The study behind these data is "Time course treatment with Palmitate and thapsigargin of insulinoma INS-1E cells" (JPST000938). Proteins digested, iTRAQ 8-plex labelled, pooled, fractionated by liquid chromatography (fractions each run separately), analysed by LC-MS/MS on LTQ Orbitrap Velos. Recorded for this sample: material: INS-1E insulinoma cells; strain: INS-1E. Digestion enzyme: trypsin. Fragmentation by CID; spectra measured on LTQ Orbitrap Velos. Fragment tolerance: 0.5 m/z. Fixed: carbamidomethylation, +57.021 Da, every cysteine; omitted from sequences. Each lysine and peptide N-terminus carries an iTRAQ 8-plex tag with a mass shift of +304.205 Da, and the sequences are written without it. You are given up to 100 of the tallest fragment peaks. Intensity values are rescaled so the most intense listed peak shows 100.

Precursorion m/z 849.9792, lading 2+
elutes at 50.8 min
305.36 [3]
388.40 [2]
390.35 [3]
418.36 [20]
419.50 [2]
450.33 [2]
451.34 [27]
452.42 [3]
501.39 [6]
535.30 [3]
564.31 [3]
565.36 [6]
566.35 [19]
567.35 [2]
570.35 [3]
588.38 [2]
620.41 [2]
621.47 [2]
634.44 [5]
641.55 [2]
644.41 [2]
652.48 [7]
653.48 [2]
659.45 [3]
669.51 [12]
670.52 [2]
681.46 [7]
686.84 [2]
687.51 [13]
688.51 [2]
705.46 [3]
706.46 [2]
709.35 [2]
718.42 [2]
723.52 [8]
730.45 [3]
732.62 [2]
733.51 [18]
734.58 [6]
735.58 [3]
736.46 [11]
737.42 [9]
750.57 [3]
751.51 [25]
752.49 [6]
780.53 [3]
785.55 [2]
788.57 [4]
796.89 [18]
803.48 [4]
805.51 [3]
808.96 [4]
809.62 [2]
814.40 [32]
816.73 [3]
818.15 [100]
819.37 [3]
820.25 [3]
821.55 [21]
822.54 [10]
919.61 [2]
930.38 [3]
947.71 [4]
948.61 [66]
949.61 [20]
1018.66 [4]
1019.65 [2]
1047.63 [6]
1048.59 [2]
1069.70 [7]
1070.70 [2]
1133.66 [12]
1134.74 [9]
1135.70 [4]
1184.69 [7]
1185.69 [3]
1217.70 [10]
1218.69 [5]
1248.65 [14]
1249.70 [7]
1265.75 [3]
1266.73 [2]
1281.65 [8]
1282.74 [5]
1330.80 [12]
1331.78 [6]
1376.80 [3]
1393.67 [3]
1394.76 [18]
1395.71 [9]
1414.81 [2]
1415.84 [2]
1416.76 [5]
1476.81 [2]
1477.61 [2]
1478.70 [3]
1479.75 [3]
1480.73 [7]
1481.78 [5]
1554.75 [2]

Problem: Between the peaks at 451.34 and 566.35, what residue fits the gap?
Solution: Observed difference: 115.01. Matching residue: aspartate (D). Residue mass: 115.03.

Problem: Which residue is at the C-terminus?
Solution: Lysine [K].

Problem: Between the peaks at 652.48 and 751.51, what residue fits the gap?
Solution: Measured gap 99.03 versus residue mass 99.07: a match to valine (V).

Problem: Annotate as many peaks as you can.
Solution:
948.61  y6
451.34  y1
751.51  b4
418.36  b1
949.61  y6 iso1
566.35  y2
733.51  b4-H2O
1248.65  b9
1133.66  b8
723.52  a4
1281.65  y9
681.46  y3
652.48  b3
1249.70  b9 iso1
752.49  b4 iso1
734.58  b4-H2O iso1
565.36  b2
1047.63  y7
1282.74  y9 iso1
634.44  b3-H2O
1018.66  b7
452.42  y1 iso1
390.35  a1
780.53  y4
567.35  y2 iso1
653.48  b3 iso1
419.50  b1 iso1
1048.59  y7 iso1
919.61  b6
1019.65  b7 iso1

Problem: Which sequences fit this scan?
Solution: IM[+15.9949]SVPAVDDK [0.99]

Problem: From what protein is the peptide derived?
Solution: Crystallin beta-gamma domain containing 3 (Crybg3, M0RDY6, Rattus norvegicus), residues 1941 to 1950 (other genes whose proteins hold it: 1).

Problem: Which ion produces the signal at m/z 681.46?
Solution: m/z 681.46 is due to y3, that is, the last 3 residues (DDK), charge 1+.

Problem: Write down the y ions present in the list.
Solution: y1, y2, y3, y4, y6, y7 and y9.

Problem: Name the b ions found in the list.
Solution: b1, b2, b3, b4, b6, b7, b8 and b9.